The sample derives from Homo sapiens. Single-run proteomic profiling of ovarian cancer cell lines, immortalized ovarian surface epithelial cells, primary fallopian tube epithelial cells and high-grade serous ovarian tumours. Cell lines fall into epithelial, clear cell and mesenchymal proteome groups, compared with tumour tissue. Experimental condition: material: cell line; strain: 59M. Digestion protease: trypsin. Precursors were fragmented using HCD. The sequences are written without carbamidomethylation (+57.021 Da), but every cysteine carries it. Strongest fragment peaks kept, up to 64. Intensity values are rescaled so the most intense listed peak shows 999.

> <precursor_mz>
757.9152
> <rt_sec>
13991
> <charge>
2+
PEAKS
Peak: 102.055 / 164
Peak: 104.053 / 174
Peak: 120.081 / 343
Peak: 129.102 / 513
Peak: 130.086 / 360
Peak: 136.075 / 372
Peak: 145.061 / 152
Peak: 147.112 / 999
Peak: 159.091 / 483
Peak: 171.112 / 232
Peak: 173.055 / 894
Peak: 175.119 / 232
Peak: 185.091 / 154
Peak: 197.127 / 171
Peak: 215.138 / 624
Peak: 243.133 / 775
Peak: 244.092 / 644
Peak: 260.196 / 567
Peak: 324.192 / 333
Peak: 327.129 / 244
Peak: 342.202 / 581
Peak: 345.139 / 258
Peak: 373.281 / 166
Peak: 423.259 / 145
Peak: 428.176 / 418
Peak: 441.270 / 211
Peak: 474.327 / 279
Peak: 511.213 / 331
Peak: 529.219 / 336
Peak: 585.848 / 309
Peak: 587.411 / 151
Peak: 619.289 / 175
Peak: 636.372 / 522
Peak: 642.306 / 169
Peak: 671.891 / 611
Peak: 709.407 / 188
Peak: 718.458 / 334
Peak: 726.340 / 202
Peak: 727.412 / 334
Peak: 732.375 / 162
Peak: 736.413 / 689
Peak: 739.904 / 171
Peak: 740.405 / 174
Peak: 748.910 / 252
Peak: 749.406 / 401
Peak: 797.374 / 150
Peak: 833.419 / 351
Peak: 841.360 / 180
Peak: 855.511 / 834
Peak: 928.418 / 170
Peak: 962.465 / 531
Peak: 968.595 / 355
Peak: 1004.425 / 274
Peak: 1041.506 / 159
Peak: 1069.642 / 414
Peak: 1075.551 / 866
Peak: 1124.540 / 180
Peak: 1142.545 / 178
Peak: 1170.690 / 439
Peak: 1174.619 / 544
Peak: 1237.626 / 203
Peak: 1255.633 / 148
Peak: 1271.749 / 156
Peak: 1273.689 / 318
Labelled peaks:
147.112 y1
260.196 y2
373.281 y3
474.327 y4
587.411 y5
718.458 y6
855.511 y7
968.595 y8
1069.642 y9
1170.690 y10
585.848 y10 2+
636.372 y11 2+
671.891 y12 2+
173.055 b1
244.092 b2
345.139 b3
797.374 b7
928.418 b8
1041.506 b9
1142.545 b10
1255.633 b11
129.102 y1-H2O
130.086 y1-NH3
327.129 b3-H2O
428.176 b4-H2O
529.219 b5-H2O
642.306 b6-H2O
1124.540 b10-H2O
1237.626 b11-H2O
145.061 a1
748.910 prec-H2O 2+
749.406 prec-NH3 2+
197.127 int(TL-H2O)
215.138 int(TL)
102.055 Imm-E
104.053 Imm-M
Likeliest peptide: [+43.0058]-EATTTLHMLTLLK, secure, 99%
Monoisotopic mass: 1513.8174 Da; Source protein: RRP12-like protein (RRP12, Q5JTH9); Protein positions: 300-312; Neutral mass: 1513.816 Da